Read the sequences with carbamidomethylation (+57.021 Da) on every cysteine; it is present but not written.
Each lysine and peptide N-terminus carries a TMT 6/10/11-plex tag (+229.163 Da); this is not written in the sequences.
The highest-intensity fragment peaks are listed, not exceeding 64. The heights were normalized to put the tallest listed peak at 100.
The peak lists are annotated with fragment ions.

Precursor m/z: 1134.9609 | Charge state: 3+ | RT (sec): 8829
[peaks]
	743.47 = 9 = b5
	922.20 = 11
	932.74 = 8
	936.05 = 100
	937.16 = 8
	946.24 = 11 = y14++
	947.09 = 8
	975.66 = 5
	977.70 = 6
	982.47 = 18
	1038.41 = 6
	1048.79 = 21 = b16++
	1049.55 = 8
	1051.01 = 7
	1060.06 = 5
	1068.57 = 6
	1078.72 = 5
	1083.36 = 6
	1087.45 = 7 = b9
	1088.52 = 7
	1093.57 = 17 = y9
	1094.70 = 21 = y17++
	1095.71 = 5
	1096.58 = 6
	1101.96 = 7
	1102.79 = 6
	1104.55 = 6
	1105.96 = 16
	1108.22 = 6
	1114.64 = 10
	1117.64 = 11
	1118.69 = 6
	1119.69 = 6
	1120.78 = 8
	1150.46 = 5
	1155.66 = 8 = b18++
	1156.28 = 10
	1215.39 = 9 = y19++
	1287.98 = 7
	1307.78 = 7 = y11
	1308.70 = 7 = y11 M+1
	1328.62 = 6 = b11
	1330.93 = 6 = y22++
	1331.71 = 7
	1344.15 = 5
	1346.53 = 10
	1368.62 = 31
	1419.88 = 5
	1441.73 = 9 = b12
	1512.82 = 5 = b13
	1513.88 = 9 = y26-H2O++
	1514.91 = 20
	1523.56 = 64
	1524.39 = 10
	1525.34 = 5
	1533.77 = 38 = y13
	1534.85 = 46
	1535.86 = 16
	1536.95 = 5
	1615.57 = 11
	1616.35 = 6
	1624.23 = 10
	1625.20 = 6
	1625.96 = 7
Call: EPTGESSGLQLLAKPELTPLGIFYNNR
Chance of being right: 0.90
Mods: only the fixed ones | Molecular formula: C148[13C]8H250N36[15N]2O46 | Protein match: Cell surface hyaluronidase CEMIP2 (CEMIP2, Q9UHN6) | Taxon: Homo sapiens | Measured neutral mass: 3401.861 Da | Residues whose order the peaks leave open: E1-E5, S6-G8, P15-E16, L17-T18, P19-R27

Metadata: The sample was taken from Homo sapiens. Protease used: trypsin. Spectra were acquired by CID fragmentation; the instrument was Orbitrap Fusion Lumos. Fragment masses are of low resolution, good to about 0.5 m/z.